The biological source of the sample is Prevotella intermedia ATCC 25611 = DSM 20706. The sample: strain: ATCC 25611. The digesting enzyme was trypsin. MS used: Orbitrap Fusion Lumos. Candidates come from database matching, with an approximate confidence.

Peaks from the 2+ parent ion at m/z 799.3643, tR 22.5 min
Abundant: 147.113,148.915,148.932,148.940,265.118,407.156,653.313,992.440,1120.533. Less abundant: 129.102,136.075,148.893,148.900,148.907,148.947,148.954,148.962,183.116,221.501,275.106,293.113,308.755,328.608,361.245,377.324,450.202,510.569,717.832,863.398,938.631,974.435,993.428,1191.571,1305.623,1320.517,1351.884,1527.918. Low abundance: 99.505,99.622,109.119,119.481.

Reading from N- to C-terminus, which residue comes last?
Lysine [K].

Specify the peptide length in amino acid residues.
13 residues.

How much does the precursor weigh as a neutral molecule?
1596.714 Da, from (m/z − 1.00728) × 2.

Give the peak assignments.
129.102 -> y1-H2O+, 136.075 -> imm. Y, 147.113 -> y1+, 265.118 -> a2+, 275.106 -> b2-H2O+, 293.113 -> b2+, 361.245 -> y3+, 407.156 -> b3+, 653.313 -> y11++, 717.832 -> y12++, 863.398 -> y7+, 974.435 -> y8-H2O+, 992.440 -> y8+, 1120.533 -> y9+, 1191.571 -> y10+, 1305.623 -> y11+, 1320.517 -> b11-H2O+

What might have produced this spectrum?
YENAKEEEEDTIK
Confidence: firm
Competing matches: none close

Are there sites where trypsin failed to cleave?
The sequence shows 1: after K5.

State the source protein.
Glycosyltransferase (CTM59_01730, A0A2M8TLQ9), residues 281 to 293; it is shared, with other genes numbering 12.

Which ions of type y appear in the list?
y1, y3, y7, y8, y9, y10, y11 and y12.

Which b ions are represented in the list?
b2 and b3.